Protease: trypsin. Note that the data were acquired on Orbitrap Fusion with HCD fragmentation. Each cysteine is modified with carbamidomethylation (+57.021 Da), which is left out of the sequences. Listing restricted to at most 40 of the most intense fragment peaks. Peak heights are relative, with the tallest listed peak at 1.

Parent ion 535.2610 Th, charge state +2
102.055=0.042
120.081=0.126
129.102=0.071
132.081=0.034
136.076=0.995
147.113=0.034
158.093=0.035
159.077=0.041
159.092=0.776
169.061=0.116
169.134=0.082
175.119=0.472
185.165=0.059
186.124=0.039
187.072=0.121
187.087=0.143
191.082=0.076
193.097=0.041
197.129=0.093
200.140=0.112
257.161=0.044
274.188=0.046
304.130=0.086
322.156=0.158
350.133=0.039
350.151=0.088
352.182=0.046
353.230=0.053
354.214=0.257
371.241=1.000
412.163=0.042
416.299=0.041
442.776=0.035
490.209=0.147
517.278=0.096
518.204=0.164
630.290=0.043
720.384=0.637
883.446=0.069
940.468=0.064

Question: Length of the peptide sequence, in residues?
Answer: Residue count: 8.

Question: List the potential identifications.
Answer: EGYWYPVR (99%)

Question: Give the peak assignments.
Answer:
y1 175.119
y2 274.188
y3 371.241
y5 720.384
y6 883.446
y7 940.468
b2 187.072
b3 350.133
y1-NH3 158.093
y2-NH3 257.161
y3-H2O 353.230
y3-NH3 354.214
y4-NH3 517.278
y5-NH3(2+) 352.182
b2-H2O 169.061
b4-H2O 518.204
a1 102.055
a2 159.077
internal-PV-CO 169.134
internal-PV 197.129
internal-YW-CO 322.156
internal-YW 350.151
immonium Y 136.076
immonium W 159.092

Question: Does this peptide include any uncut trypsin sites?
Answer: None.

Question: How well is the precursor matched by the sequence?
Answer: m/z calculated: 535.2587. Resulting error: +4.3 ppm.

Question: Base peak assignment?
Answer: The peak at m/z 371.241 belongs to y3, i.e. the last 3 residues (PVR), charge 1+.

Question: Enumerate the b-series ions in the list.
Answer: b2 and b3.